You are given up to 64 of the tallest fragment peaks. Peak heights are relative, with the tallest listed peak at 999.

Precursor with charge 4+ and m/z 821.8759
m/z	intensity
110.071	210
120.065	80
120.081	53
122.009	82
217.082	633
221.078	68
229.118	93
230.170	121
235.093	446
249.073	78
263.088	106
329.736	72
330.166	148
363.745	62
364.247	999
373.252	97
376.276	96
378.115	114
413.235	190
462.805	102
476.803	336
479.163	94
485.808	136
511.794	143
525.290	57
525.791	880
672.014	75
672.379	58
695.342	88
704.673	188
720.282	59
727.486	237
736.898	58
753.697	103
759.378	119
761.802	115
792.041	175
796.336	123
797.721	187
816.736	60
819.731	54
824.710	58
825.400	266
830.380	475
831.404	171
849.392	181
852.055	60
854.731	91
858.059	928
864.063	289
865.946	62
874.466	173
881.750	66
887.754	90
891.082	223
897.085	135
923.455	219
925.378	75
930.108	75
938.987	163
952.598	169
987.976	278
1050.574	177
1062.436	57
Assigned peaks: H immonium (110.071) | y1 (120.065) | F immonium (120.081) | y2-H2O (217.082) | internal-VC[+45.9877]-CO (221.078) | internal-VE (229.118) | tag ion (230.170) | y2 (235.093) | internal-VC[+45.9877] (249.073) | internal-C[+45.9877]L (263.088) | b2++ (329.736) | y3-H2O (330.166) | b3-H3PO4++ (364.247) | internal-C[+45.9877]LD (378.115) | b3++ (413.235) | b5-H3PO4++ (476.803) | y4-H2O (479.163) | b5++ (525.791) | b8++ (672.379) | b14+++ (704.673) | b3-H3PO4 (727.486) | b9++ (736.898) | b15+++ (753.697) | b16+++ (792.041) | b17+++ (830.380) | b18+++ (864.063) | b11++ (865.946) | b12-H3PO4++ (874.466) | b19+++ (897.085) | b12++ (923.455) | b20+++ (930.108) | b13-H3PO4++ (938.987) | b5-H3PO4 (952.598) | b13++ (987.976) | b5 (1050.574)
Best candidate: [+229.1629]-AK[+229.1629]S[+79.9663]PQPPVEEEDEHFDDTVVC[+45.9877]LDT
Chance of being right: 0.99
Could also be: none close
Modifications: a TMT 6/10/11-plex tag on the N-terminus, a TMT 6/10/11-plex tag on K2, phosphorylation on S3 and methylthio (MMTS) blocking on C21 | Theoretical neutral mass: 3283.4708 Da | Share of listed intensity explained: 66% | Peptide ends: one end was not made by the enzyme | Residues whose order the peaks leave open: A1-K2, P4-Q5, P6-V8, C21-L22

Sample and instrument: The biological material was derived from Mus musculus. Sample conditions: strain: C57BL/6J; material: quadriceps muscle; extract: TiO2 phosphopeptide enrichment (acetyl-lysine flow-through); sex: male; mixed groups: young, aged, aged + Corylin, pooled reference. Cleaved with trypsin. Spectra were acquired on Orbitrap Fusion Lumos.